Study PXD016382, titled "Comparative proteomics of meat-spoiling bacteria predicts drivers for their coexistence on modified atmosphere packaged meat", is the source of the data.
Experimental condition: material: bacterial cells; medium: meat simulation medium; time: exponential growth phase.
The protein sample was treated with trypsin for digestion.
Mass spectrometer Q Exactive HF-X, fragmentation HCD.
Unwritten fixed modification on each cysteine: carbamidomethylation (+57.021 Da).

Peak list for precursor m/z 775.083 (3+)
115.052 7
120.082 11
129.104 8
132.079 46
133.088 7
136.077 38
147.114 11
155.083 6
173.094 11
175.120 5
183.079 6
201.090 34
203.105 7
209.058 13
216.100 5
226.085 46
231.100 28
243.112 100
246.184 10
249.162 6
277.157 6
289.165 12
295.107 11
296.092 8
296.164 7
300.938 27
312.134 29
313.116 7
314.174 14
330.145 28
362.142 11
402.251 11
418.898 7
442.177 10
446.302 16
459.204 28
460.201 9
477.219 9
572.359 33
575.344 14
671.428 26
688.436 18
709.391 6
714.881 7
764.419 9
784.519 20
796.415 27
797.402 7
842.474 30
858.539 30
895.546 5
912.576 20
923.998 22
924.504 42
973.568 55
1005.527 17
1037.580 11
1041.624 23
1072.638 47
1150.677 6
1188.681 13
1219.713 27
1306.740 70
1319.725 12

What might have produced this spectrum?
EAIYYGVVDYLIKPFTFER
Certainty: 99%

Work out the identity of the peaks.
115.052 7 unknown
120.082 11 immonium F
129.104 8 unknown
132.079 46 unknown
133.088 7 unknown
136.077 38 immonium Y
147.114 11 unknown
155.083 6 unknown
173.094 11 a2
175.120 5 y1
183.079 6 b2-H2O
201.090 34 b2
203.105 7 unknown
209.058 13 unknown
216.100 5 unknown
226.085 46 unknown
231.100 28 unknown
243.112 100 unknown
246.184 10 unknown
249.162 6 unknown
277.157 6 unknown
289.165 12 unknown
295.107 11 unknown
296.092 8 unknown
296.164 7 b3-H2O
300.938 27 unknown
312.134 29 unknown
313.116 7 unknown
314.174 14 b3
330.145 28 unknown
362.142 11 unknown
402.251 11 unknown
418.898 7 unknown
442.177 10 unknown
446.302 16 unknown
459.204 28 unknown
460.201 9 unknown
477.219 9 unknown
572.359 33 unknown
575.344 14 unknown
671.428 26 unknown
688.436 18 unknown
709.391 6 unknown
714.881 7 y11^2
764.419 9 b13^2
784.519 20 unknown
796.415 27 y6
797.402 7 unknown
842.474 30 y14^2
858.539 30 unknown
895.546 5 unknown
912.576 20 unknown
923.998 22 y15^2
924.504 42 y7
973.568 55 unknown
1005.527 17 y16^2
1037.580 11 y8
1041.624 23 unknown
1072.638 47 unknown
1150.677 6 y9
1188.681 13 unknown
1219.713 27 unknown
1306.740 70 unknown
1319.725 12 unknown
Further peaks fit a co-eluting peptide: TEMFEQIVGLLGGR/2 at m/z 775.42, with b2 231.100, y3 289.165, b3 362.142, y4 402.251, y6 572.359, y7 671.428, y9 912.576, y11 1188.681, y12 1319.725